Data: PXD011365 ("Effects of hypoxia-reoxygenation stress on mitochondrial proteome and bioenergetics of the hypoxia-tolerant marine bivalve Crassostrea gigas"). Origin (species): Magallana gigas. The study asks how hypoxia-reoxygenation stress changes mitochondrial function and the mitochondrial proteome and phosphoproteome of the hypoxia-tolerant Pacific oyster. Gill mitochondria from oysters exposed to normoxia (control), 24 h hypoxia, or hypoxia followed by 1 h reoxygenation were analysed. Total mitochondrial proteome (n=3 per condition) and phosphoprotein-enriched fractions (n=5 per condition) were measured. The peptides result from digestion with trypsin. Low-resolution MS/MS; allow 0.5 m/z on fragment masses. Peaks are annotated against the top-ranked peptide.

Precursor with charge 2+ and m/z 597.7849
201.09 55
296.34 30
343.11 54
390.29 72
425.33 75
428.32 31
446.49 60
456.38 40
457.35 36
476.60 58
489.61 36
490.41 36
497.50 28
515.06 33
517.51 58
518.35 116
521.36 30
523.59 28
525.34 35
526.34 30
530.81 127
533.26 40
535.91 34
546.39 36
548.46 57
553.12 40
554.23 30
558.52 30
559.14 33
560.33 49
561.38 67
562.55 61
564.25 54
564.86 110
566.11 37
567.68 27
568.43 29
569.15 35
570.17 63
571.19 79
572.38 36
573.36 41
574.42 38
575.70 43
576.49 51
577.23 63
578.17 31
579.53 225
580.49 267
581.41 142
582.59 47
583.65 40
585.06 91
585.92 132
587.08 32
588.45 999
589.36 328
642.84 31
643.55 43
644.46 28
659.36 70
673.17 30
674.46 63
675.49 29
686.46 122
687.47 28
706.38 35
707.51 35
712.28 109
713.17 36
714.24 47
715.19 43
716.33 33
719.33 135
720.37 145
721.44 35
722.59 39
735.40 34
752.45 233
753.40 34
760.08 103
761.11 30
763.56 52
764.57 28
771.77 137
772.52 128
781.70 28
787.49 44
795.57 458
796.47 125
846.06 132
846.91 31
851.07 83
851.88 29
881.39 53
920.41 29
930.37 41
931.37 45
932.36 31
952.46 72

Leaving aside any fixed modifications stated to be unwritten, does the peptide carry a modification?
The answer is no.

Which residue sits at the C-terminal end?
Lysine (K)

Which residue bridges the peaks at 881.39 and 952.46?
The interval measures 71.07 and matches alanine (A), residue mass 71.04.

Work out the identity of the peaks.
y3 +DQK = 390.29, y4 +Q = 518.35, y6 +YA = 752.45, y7 +E = 881.39, y8 +A = 952.46, b8 = 920.41, b4-H2O = 425.33, b6-H2O = 659.36, b7-H2O = 787.49, y6 isotope = 753.40

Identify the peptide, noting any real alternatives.
  ELAEYAQDQK [very high]

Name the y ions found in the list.
y3, y4, y6, y7 and y8.